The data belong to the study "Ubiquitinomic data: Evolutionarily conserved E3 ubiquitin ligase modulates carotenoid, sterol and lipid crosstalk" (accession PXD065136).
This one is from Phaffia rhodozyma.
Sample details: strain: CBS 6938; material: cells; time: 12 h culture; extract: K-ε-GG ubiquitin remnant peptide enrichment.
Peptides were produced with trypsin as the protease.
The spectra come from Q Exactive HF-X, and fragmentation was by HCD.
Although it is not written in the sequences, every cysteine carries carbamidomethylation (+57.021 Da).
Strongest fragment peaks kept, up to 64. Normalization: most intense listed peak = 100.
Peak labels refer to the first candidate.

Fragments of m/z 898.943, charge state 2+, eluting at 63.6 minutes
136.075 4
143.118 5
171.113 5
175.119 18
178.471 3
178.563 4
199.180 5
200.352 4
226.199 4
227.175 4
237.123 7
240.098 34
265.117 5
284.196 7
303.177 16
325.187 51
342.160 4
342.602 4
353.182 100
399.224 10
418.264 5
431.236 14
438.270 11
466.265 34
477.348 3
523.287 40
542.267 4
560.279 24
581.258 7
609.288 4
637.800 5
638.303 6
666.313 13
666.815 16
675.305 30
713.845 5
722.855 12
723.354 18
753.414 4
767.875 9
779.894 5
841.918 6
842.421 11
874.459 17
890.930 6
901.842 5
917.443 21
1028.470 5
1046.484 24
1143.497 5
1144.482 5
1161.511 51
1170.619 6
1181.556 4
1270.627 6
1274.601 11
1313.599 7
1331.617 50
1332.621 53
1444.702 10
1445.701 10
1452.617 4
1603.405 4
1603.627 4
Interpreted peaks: {"y1": 175.12, "y2": 303.18, "y3": 431.24, "y4": 560.28, "y5": 675.31, "y6": 917.44, "y7": 1046.48, "y8": 1161.51, "y8 2+": 581.26, "y9": 1274.60, "y9 2+": 637.80, "y10": 1331.62, "y10 2+": 666.31, "y11": 1444.70, "y11 2+": 722.86, "b2": 240.10, "b3": 353.18, "b4": 466.27, "b5": 523.29, "y4-H2O": 542.27, "y7-H2O": 1028.47, "y8-H2O": 1143.50, "y8-NH3": 1144.48, "y10-H2O": 1313.60, "y11-H2O 2+": 713.85, "a3": 325.19, "a4": 438.27, "internal-LG-CO": 143.12, "internal-LG": 171.11, "internal-IL-CO": 199.18, "internal-IL": 227.18, "internal-ILG": 284.20, "internal-LGLD": 399.22, "y9 2+ M+1": 638.30, "y10 2+ M+1": 666.82, "y11 2+ M+1": 723.35, "y10 M+1": 1332.62, "y11 M+1": 1445.70}
Best candidate: (pyro)-QQILGLDEK(gg)DEQQR
Confidence: confident, 99%
Runners-up: none
Modifications: cyclisation to pyroglutamate on the N-terminus and a diglycine remnant of ubiquitin on K9; Elemental formula: C74H121N23O29; Share of listed intensity explained: 84%; Source protein: Uncharacterized protein (A0A0F7SEL1); Protein positions: 16-29; Species: Phaffia rhodozyma; Residues the ladder does not order: Q1-Q2